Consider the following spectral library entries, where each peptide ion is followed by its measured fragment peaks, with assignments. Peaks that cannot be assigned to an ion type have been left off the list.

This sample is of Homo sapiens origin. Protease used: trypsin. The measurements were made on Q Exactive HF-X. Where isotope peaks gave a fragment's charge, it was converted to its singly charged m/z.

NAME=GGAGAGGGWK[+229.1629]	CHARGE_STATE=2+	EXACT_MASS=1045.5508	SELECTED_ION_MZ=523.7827
m/z,Relative,assignment
115.050,619,b2
158.093,491,a3
159.092,1347,immonium W
172.072,616,internal GGG
186.087,2667,b3
215.114,1523,a4
230.170,7893,tag ion
243.109,3359,b4
286.151,2197,a5
314.146,572,b5
353.156,739,b6-H2O
376.276,9999,y1
562.355,2941,y2
619.377,3062,y3
676.398,3621,y4
733.420,8691,y5
804.458,928,y6
861.478,790,y7
Certainty: 99%